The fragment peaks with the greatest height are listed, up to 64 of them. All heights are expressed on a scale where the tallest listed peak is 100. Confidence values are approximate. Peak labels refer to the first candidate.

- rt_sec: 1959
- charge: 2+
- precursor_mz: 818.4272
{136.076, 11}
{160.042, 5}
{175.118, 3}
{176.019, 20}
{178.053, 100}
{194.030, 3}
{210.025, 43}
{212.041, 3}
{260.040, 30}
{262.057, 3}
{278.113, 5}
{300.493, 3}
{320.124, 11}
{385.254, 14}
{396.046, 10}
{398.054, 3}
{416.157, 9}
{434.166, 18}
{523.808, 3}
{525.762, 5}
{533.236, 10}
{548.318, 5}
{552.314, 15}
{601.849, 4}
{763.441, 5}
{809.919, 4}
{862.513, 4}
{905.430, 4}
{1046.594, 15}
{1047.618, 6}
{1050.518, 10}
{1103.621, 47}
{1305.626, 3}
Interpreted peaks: 175.118 y1 +R, 385.254 y3 +PL, 548.318 y4 +Y, 763.441 y6 +SK, 862.513 y7 +V, 1046.594 y9 +PS, 523.808 y9 2+, 1103.621 y10 +G, 552.314 y10 2+, 601.849 y11 2+ +V, 320.124 b2 +[+27.9949]-QY, 434.166 b3 +N, 533.236 b4 +V, 416.157 b3-H2O, 809.919 parent-NH3 2+, 278.113 int(YN), 136.076 imm(Y)
Possible identities:
1. [+27.9949]-QYNVGPSVSKYPLR (confidence 0.90)
Molecular formula: C74H114N20O22
Protein's organism: Homo sapiens
Stretches of unproven order: Q1-Y2, P6-S7, S9-K10, P12-L13

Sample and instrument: Source species: Homo sapiens. The study asks whether fibronectin fibril formation starts with an enzyme-dependent step before force transmission, namely fibronectin oxidation by lysyl oxidase family members. Mass spectrometry was used to detect oxidation of lysine residues on fibronectin. The peptides come from proteins digested with trypsin. These are HCD spectra.